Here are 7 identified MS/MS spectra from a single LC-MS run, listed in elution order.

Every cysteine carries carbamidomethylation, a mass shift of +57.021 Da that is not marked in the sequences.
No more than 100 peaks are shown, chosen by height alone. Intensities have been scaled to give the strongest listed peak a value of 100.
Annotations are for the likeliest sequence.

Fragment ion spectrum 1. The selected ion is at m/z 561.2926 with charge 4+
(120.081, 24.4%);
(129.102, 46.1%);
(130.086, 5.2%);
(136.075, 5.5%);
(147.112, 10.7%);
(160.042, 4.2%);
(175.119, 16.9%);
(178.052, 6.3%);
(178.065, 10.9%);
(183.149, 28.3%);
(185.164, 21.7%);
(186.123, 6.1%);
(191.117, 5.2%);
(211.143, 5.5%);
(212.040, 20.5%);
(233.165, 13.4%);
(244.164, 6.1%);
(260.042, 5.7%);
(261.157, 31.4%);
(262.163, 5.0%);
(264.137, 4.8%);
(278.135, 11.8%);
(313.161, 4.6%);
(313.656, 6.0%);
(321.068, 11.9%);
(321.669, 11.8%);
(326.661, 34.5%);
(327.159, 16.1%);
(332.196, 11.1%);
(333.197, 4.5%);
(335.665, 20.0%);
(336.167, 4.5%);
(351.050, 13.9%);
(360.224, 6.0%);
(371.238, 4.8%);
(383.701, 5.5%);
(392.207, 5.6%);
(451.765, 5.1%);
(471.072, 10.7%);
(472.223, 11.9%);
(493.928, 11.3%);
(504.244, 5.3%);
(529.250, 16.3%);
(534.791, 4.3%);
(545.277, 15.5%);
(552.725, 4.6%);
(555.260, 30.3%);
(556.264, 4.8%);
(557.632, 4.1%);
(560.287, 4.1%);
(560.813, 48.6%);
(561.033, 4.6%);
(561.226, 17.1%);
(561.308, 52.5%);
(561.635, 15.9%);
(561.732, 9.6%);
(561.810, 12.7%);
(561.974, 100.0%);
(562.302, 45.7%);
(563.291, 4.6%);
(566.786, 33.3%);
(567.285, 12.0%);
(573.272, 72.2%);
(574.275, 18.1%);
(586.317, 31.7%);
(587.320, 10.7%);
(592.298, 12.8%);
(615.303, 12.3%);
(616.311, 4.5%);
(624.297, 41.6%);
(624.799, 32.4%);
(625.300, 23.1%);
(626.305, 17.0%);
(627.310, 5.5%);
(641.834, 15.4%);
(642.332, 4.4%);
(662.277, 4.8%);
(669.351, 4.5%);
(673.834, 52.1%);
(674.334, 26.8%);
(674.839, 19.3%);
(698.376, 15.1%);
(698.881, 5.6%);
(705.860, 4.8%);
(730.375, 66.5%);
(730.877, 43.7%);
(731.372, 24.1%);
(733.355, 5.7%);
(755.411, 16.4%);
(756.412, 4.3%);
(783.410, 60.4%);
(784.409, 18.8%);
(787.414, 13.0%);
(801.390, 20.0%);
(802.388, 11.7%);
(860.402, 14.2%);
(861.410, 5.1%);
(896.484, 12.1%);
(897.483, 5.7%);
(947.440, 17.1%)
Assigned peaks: 147.112 [y(1)] | 261.157 [y(2)] | 360.224 [y(3)] | 586.317 [y(5)] | 733.355 [y(6)] | 947.440 [y(8)] | 566.786 [y(10)^2] | 624.297 [y(11)^2] | 673.834 [y(12)^2] | 730.375 [y(13)^2] | 472.223 [b(4)] | 573.272 [b(5)] | 335.665 [b(6)^2] | 783.410 [b(7)] | 392.207 [b(7)^2] | 896.484 [b(8)] | 705.860 [b(13)^2] | 755.411 [b(14)^2] | 129.102 [y(1)-H2O] | 130.086 [y(1)-NH3] | 669.351 [y(6)-CH4SO] | 534.791 [y(10)-CH4SO^2] | 592.298 [y(11)-CH4SO^2] | 615.303 [y(11)-H2O^2] | 641.834 [y(12)-CH4SO^2] | 698.376 [y(13)-CH4SO^2] | 555.260 [b(5)-H2O] | 278.135 [b(5)-H2O^2] | 326.661 [b(6)-H2O^2] | 383.701 [b(7)-NH3^2] | 545.277 [a(5)] | 183.149 [internal PI-CO] | 186.123 [internal GK] | 211.143 [internal PI] | 262.163 [y(2)+i] | 327.159 [b(6)-H2O^2+i] | 336.167 [b(6)^2+i] | 556.264 [b(5)-H2O+i] | 567.285 [y(10)^2+i] | 574.275 [b(5)+i] | 587.320 [y(5)+i] | 624.799 [y(11)^2+i] | 625.300 [y(11)^2+2i] | 642.332 [y(12)-CH4SO^2+i] | 674.334 [y(12)^2+i] | 674.839 [y(12)^2+2i] | 698.881 [y(13)-CH4SO^2+i] | 730.877 [y(13)^2+i] | 731.372 [y(13)^2+2i] | 784.409 [b(7)+i] | 897.483 [b(8)+i]
Leading candidate: NRSNTPILVDGKDVM(+15.99)PEVNK (99%)
PTMs: oxidation on M15 | Calculated monoisotopic mass: 2241.1423 Da | Share of listed intensity explained: 60% | Backbone bonds with an ion: 14 of 19 | Taxon: Homo sapiens

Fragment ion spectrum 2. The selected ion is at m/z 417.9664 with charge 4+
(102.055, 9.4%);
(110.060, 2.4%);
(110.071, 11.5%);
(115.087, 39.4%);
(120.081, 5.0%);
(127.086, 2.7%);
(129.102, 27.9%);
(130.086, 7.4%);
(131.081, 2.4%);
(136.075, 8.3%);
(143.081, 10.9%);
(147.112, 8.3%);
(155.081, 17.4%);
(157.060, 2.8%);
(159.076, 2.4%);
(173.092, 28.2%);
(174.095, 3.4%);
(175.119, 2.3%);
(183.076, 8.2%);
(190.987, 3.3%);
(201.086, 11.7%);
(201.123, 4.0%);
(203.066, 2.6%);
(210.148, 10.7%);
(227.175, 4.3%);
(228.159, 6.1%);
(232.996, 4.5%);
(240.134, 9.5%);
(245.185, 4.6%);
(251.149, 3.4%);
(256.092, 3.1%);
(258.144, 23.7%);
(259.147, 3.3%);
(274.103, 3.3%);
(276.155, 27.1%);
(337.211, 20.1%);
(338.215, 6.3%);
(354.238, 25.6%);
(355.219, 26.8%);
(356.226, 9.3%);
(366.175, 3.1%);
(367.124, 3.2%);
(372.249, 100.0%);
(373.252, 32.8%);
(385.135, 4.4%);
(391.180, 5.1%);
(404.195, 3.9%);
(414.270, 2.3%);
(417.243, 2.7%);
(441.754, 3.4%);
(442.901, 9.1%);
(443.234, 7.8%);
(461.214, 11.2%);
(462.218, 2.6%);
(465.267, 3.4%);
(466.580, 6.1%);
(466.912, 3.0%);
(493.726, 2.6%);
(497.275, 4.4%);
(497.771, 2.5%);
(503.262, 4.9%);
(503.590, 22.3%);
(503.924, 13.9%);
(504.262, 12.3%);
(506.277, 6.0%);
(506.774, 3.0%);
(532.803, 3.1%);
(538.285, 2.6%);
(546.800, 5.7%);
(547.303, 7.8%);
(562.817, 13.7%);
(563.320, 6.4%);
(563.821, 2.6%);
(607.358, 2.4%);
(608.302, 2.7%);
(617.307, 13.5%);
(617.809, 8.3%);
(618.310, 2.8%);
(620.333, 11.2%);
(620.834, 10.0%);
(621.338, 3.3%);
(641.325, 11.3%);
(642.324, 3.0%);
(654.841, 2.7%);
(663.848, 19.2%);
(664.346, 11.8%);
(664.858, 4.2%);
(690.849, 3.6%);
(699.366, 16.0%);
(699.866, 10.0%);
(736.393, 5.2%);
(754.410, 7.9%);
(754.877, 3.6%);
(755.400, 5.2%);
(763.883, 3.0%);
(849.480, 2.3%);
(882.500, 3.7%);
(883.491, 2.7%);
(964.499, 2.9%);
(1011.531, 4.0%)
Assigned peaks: 147.112 [y(1)] | 276.155 [y(2)] | 391.180 [y(3)] | 641.325 [y(5)] | 754.410 [y(6)] | 882.500 [y(7)] | 441.754 [y(7)^2] | 1011.531 [y(8)] | 506.277 [y(8)^2] | 562.817 [y(9)^2] | 620.333 [y(10)^2] | 663.848 [y(11)^2] | 442.901 [y(11)^3] | 699.366 [y(12)^2] | 466.580 [y(12)^3] | 763.883 [y(13)^2] | 143.081 [b(2)] | 129.102 [y(1)-H2O] | 130.086 [y(1)-NH3] | 258.144 [y(2)-H2O] | 736.393 [y(6)-H2O] | 497.275 [y(8)-H2O^2] | 654.841 [y(11)-H2O^2] | 690.849 [y(12)-NH3^2] | 754.877 [y(13)-H2O^2] | 115.087 [a(2)] | 256.092 [internal ASD-H2O] | 274.103 [internal ASD] | 366.175 [internal HLD] | 102.055 [Imm-E] | 110.071 [Imm-H] | 259.147 [y(2)-H2O+i] | 443.234 [y(11)^3+i] | 466.912 [y(12)^3+i] | 506.774 [y(8)^2+i] | 563.320 [y(9)^2+i] | 563.821 [y(9)^2+2i] | 620.834 [y(10)^2+i] | 621.338 [y(10)^2+2i] | 642.324 [y(5)+i] | 664.346 [y(11)^2+i] | 699.866 [y(12)^2+i]
Leading candidate: AAQ(+0.98)ASDLEKIHLDEK (98%)
PTMs: deamidation on Q3 | Calculated monoisotopic mass: 1667.8366 Da | Share of listed intensity explained: 42% | Backbone bonds with an ion: 12 of 14 | Taxon: Homo sapiens

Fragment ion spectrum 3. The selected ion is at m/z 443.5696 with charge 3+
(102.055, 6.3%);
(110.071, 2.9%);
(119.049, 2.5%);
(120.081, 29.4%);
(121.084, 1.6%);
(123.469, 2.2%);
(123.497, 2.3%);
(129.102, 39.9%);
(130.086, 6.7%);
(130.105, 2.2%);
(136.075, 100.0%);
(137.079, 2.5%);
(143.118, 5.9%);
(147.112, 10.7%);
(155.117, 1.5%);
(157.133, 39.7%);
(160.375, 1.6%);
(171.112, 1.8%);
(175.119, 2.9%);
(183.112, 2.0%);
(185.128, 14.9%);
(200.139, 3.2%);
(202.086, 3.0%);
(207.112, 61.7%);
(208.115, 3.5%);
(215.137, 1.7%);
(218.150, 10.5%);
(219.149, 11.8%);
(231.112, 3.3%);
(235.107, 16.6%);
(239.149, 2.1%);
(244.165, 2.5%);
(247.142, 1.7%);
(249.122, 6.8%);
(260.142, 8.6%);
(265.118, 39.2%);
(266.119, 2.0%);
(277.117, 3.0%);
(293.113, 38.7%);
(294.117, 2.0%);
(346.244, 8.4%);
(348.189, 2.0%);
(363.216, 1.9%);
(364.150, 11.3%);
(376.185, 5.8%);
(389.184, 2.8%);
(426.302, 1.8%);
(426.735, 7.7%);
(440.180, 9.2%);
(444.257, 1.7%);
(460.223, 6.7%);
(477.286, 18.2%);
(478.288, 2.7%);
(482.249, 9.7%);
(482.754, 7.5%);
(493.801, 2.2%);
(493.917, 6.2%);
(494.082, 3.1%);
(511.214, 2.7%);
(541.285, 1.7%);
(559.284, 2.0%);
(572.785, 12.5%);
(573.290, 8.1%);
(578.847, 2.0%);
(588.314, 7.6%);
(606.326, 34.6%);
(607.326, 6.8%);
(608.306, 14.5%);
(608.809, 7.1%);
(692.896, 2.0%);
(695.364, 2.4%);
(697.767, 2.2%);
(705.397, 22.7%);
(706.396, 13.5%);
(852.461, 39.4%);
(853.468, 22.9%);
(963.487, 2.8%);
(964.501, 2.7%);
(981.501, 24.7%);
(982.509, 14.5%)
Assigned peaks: 147.112 [y(1)] | 218.150 [y(2)] | 346.244 [y(3)] | 477.286 [y(4)] | 239.149 [y(4)^2] | 606.326 [y(5)] | 705.397 [y(6)] | 852.461 [y(7)] | 426.735 [y(7)^2] | 981.501 [y(8)] | 572.785 [y(9)^2] | 608.306 [y(10)^2] | 185.128 [b(2)] | 348.189 [b(3)] | 129.102 [y(1)-H2O] | 130.086 [y(1)-NH3] | 200.139 [y(2)-H2O] | 588.314 [y(5)-H2O] | 963.487 [y(8)-H2O] | 482.249 [y(8)-H2O^2] | 157.133 [a(2)] | 207.112 [internal AY-CO] | 219.149 [internal FV-CO] | 235.107 [internal AY] | 247.142 [internal FV] | 249.122 [internal EF-CO] | 260.142 [internal MK] | 265.118 [internal YE-CO] | 277.117 [internal EF] | 293.113 [internal YE] | 364.150 [internal AYE] | 376.185 [internal EFV] | 389.184 [internal EMK] | 440.180 [internal YEF] | 460.223 [internal EMKA] | 511.214 [internal AYEF] | 102.055 [Imm-E] | 120.081 [Imm-F] | 136.075 [Imm-Y] | 121.084 [Imm-F+i] | 130.105 [y(1)-H2O+i] | 137.079 [Imm-Y+i] | 208.115 [internal AY-CO+i] | 266.119 [internal YE-CO+i] | 294.117 [internal YE+i] | 478.288 [y(4)+i] | 482.754 [y(8)-H2O^2+i] | 573.290 [y(9)^2+i] | 607.326 [y(5)+i] | 608.809 [y(10)^2+i] | 706.396 [y(6)+i] | 853.468 [y(7)+i] | 982.509 [y(8)+i]
Leading candidate: IAYEFVEMKAK (99%)
PTMs: none | Calculated monoisotopic mass: 1327.6846 Da | Share of listed intensity explained: 92% | Backbone bonds with an ion: 10 of 10 | Taxon: Homo sapiens

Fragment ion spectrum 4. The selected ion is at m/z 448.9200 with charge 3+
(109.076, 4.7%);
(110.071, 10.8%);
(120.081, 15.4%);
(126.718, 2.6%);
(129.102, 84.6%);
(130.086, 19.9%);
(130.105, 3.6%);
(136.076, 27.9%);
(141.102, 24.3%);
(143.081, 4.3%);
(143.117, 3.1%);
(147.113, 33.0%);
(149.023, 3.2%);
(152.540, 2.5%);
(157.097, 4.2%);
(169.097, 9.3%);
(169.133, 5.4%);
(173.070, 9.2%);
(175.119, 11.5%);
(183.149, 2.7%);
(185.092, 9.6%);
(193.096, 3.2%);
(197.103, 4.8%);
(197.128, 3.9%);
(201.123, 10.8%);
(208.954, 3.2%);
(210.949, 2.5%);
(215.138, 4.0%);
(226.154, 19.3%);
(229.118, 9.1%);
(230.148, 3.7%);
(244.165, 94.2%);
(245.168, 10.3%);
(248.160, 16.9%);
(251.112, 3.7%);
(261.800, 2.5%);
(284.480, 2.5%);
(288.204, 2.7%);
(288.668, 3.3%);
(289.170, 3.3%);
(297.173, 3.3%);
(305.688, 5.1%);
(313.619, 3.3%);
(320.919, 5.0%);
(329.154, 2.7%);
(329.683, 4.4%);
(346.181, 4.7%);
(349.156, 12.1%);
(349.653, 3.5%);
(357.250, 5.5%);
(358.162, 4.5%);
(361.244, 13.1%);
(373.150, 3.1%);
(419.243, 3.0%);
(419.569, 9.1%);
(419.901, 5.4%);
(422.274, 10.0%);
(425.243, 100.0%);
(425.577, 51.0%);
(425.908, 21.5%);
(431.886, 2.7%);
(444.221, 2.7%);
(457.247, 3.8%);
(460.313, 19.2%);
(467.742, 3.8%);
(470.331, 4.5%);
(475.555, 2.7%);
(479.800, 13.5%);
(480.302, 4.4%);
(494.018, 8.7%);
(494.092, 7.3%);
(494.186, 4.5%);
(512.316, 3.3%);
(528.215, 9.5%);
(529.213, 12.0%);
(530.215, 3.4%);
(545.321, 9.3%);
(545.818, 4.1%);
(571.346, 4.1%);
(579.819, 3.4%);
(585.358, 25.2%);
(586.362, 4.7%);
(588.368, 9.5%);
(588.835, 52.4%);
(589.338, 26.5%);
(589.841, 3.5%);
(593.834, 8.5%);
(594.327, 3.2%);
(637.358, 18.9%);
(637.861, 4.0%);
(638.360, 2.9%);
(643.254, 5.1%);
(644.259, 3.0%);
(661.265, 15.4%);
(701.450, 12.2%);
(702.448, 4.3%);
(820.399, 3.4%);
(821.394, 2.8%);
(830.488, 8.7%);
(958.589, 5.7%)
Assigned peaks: 147.113 [y(1)] | 248.160 [y(2)] | 361.244 [y(3)] | 460.313 [y(4)] | 588.368 [y(5)] | 701.450 [y(6)] | 830.488 [y(7)] | 958.589 [y(8)] | 479.800 [y(8)^2] | 545.321 [y(9)^2] | 588.835 [y(10)^2] | 637.358 [y(11)^2] | 425.243 [y(11)^3] | 169.097 [b(2)] | 129.102 [y(1)-H2O] | 130.086 [y(1)-NH3] | 230.148 [y(2)-H2O] | 571.346 [y(5)-NH3] | 579.819 [y(10)-H2O^2] | 141.102 [a(2)] | 130.105 [y(1)-H2O+i] | 425.577 [y(11)^3+i] | 425.908 [y(11)^3+2i] | 480.302 [y(8)^2+i] | 545.818 [y(9)^2+i] | 589.338 [y(10)^2+i] | 589.841 [y(10)^2+2i] | 637.861 [y(11)^2+i] | 638.360 [y(11)^2+2i] | 702.448 [y(6)+i]
Leading candidate: APSMKELQVLTK (90%)
PTMs: none | Calculated monoisotopic mass: 1343.7483 Da | Share of listed intensity explained: 53% | Backbone bonds with an ion: 11 of 11 | Taxon: Homo sapiens

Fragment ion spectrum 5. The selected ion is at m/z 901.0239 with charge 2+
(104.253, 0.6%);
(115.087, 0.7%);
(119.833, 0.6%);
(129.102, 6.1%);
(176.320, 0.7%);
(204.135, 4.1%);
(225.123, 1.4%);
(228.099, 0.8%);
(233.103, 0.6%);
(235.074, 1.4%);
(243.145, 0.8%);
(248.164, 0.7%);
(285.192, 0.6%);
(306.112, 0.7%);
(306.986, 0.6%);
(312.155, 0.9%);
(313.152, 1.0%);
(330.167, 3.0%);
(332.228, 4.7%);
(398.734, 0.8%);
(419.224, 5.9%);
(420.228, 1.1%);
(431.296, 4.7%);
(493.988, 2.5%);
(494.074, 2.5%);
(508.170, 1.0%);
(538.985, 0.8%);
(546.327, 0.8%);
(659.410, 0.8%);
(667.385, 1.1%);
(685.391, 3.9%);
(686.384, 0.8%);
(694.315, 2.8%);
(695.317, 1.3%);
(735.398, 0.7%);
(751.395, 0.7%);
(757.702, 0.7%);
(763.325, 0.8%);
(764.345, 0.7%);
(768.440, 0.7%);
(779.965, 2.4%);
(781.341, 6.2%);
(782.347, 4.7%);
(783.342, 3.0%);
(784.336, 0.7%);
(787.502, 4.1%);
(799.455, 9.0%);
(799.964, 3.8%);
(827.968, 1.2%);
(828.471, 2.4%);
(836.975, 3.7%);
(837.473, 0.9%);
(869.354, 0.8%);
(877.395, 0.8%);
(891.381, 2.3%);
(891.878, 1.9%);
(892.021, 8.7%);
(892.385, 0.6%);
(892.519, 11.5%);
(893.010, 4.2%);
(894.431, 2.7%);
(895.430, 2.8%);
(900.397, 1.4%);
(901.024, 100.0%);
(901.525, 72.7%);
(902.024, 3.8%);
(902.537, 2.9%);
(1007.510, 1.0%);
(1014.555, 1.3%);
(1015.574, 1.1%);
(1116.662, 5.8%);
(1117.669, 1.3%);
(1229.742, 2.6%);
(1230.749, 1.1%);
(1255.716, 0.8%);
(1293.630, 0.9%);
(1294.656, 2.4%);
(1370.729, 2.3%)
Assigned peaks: 204.135 [y(2)] | 332.228 [y(3)] | 431.296 [y(4)] | 546.327 [y(5)] | 659.410 [y(6)] | 787.502 [y(7)] | 1116.662 [y(10)] | 1229.742 [y(11)] | 779.965 [y(14)^2] | 330.167 [b(3)] | 685.391 [b(6)] | 1014.555 [b(9)] | 1255.716 [b(11)] | 1370.729 [b(12)] | 799.455 [b(14)^2] | 827.968 [b(15)^2] | 129.102 [y(1)-H2O] | 225.123 [b(2)-H2O] | 312.155 [b(3)-H2O] | 667.385 [b(6)-H2O] | 768.440 [b(7)-H2O] | 892.021 [parent-H2O^2] | 892.519 [parent-NH3^2] | 901.024 [parent^2] | 243.145 [internal NK] | 285.192 [internal VKG] | 828.471 [b(15)^2+i] | 901.525 [parent^2+i] | 902.024 [parent^2+2i] | 1117.669 [y(10)+i] | 1230.749 [y(11)+i]
Leading candidate: (+42.01)-SLSNKLTLDKLDVKGK (99%)
PTMs: acetylation on the N-terminus | Calculated monoisotopic mass: 1800.0357 Da | Share of listed intensity explained: 77% | Backbone bonds with an ion: 11 of 15 | Taxon: Homo sapiens

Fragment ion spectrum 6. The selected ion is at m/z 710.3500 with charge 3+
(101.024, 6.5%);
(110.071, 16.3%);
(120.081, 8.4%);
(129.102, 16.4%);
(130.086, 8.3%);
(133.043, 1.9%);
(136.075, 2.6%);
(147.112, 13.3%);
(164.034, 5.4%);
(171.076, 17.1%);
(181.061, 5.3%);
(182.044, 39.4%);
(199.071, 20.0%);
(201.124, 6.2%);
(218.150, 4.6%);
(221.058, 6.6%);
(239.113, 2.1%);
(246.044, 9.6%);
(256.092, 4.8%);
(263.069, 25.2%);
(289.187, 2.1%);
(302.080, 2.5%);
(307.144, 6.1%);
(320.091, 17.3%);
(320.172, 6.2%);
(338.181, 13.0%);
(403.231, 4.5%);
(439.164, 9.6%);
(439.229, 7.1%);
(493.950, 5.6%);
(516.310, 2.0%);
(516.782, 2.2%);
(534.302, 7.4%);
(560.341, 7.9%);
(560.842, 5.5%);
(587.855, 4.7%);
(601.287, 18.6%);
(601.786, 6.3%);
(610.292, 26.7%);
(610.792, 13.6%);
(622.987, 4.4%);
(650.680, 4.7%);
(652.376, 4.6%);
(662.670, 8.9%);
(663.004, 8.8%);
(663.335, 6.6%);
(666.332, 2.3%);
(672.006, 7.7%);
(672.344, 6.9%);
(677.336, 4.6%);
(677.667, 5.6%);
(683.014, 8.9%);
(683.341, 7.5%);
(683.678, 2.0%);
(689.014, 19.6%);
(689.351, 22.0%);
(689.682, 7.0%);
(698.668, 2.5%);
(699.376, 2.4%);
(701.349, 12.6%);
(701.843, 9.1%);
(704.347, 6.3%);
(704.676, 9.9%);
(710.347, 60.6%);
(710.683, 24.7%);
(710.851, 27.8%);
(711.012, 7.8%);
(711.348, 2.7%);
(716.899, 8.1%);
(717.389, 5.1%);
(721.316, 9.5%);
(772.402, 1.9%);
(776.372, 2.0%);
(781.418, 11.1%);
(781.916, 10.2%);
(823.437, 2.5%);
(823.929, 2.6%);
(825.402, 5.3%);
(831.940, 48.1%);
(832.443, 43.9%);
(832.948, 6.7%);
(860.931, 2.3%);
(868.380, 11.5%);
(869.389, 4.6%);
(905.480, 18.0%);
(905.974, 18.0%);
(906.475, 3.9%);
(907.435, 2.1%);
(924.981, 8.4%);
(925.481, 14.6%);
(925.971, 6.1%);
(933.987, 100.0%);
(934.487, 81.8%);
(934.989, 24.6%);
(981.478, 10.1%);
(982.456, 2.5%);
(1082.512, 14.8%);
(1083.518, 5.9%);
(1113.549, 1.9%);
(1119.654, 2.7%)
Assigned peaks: 147.112 [y(1)] | 218.150 [y(2)] | 289.187 [y(3)] | 403.231 [y(4)] | 516.310 [y(5)] | 587.855 [y(10)^2] | 652.376 [y(11)^2] | 716.899 [y(12)^2] | 781.418 [y(13)^2] | 831.940 [y(14)^2] | 905.480 [y(15)^2] | 933.987 [y(16)^2] | 672.006 [y(17)^3] | 263.069 [b(2)] | 320.091 [b(3)] | 129.102 [y(1)-H2O] | 130.086 [y(1)-NH3] | 201.124 [y(2)-NH3] | 823.437 [y(14)-NH3^2] | 924.981 [y(16)-H2O^2] | 925.481 [y(16)-NH3^2] | 199.071 [b(2)-CH4SO] | 256.092 [b(3)-CH4SO] | 302.080 [b(3)-H2O] | 689.014 [parent-CH4SO^3] | 704.347 [parent-H2O^3] | 704.676 [parent-NH3^3] | 710.347 [parent^3] | 120.081 [Imm-F] | 672.344 [y(17)^3+i] | 689.351 [parent-CH4SO^3+i] | 689.682 [parent-CH4SO^3+2i] | 710.683 [parent^3+i] | 711.012 [parent^3+2i] | 711.348 [parent^3+3i] | 781.916 [y(13)^2+i] | 832.443 [y(14)^2+i] | 832.948 [y(14)^2+2i] | 905.974 [y(15)^2+i] | 906.475 [y(15)^2+2i] | 934.487 [y(16)^2+i] | 934.989 [y(16)^2+2i]
Leading candidate: DM(+15.99)GFTEEEFKRLNINAAK (99%)
PTMs: oxidation on M2 | Calculated monoisotopic mass: 2128.0259 Da | Share of listed intensity explained: 61% | Backbone bonds with an ion: 13 of 17 | Taxon: Homo sapiens

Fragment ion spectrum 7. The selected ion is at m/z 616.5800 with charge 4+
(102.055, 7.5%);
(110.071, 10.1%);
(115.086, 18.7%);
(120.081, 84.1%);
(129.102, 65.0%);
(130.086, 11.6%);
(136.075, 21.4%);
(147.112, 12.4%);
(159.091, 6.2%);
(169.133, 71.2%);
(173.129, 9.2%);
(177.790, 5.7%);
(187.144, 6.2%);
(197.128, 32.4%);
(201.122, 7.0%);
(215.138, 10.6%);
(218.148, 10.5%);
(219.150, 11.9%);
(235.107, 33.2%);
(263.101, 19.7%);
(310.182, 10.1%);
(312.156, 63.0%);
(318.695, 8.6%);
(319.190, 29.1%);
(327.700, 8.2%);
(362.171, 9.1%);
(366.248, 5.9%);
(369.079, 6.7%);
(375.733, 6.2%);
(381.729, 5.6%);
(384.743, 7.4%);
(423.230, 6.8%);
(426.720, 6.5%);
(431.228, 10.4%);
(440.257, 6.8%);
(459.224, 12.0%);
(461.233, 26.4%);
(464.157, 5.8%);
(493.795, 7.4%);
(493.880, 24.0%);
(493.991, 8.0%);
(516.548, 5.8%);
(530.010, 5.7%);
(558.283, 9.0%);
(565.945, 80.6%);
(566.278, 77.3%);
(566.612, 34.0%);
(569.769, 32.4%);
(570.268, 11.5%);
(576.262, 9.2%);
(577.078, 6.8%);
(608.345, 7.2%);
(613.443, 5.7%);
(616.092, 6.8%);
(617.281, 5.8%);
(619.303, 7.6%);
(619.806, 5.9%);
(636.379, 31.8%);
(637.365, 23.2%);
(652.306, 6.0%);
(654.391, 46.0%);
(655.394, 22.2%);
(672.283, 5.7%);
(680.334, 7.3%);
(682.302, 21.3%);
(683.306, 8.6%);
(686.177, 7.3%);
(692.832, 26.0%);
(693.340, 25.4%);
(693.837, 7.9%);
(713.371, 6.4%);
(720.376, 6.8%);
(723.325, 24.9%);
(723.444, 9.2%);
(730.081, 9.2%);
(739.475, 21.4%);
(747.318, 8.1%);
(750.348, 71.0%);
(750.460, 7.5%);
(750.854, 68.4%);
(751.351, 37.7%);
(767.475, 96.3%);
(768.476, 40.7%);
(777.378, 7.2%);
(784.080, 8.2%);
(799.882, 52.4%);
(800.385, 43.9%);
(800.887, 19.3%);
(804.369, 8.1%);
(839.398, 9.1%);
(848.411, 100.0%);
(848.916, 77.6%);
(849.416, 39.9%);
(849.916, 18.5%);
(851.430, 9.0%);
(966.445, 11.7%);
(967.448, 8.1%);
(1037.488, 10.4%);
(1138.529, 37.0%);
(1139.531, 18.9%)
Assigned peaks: 147.112 [y(1)] | 218.148 [y(2)] | 461.233 [y(4)] | 576.262 [y(5)] | 723.325 [y(6)] | 362.171 [y(6)^2] | 851.430 [y(7)] | 966.445 [y(8)] | 1037.488 [y(9)] | 1138.529 [y(10)] | 569.769 [y(10)^2] | 619.303 [y(11)^2] | 692.832 [y(12)^2] | 750.348 [y(13)^2] | 799.882 [y(14)^2] | 848.411 [y(15)^2] | 565.945 [y(15)^3] | 129.102 [y(1)-H2O] | 130.086 [y(1)-NH3] | 201.122 [y(2)-NH3] | 839.398 [y(15)-H2O^2] | 423.230 [b(4)-H2O] | 637.365 [b(6)-H2O] | 319.190 [b(6)-H2O^2] | 750.460 [b(7)-H2O] | 375.733 [b(7)-H2O^2] | 169.133 [internal PV-CO] | 187.144 [internal IT-CO] | 197.128 [internal PV] | 215.138 [internal IT] | 235.107 [internal DF-CO] | 263.101 [internal DF] | 312.156 [internal PVD] | 459.224 [internal PVDF] | 102.055 [Imm-E] | 120.081 [Imm-F] | 566.278 [y(15)^3+i] | 566.612 [y(15)^3+2i] | 570.268 [y(10)^2+i] | 619.806 [y(11)^2+i] | 693.340 [y(12)^2+i] | 693.837 [y(12)^2+2i] | 750.854 [y(13)^2+i] | 751.351 [y(13)^2+2i] | 800.385 [y(14)^2+i] | 800.887 [y(14)^2+2i] | 848.916 [y(15)^2+i] | 849.416 [y(15)^2+2i] | 849.916 [y(15)^2+3i] | 967.448 [y(8)+i] | 1139.531 [y(10)+i]
Leading candidate: (+42.01)-NGVKITLPVDFVTADKFDENAK (90%)
PTMs: acetylation on the N-terminus | Calculated monoisotopic mass: 2462.2693 Da | Share of listed intensity explained: 71% | Backbone bonds with an ion: 14 of 21 | Taxon: Homo sapiens

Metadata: The biological material was derived from Homo sapiens. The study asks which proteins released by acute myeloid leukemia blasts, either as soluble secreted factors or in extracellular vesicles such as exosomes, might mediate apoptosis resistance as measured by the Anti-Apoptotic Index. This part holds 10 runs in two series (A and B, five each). Secretome and extracellular vesicle proteins from AML blast cultures were analysed by LC-MS/MS on a Q Exactive. Conditions of this sample: clinical group: acute myeloid leukemia; method: Q Exactive LC-MS/MS. The protease used was trypsin. How were the ions fragmented? By HCD.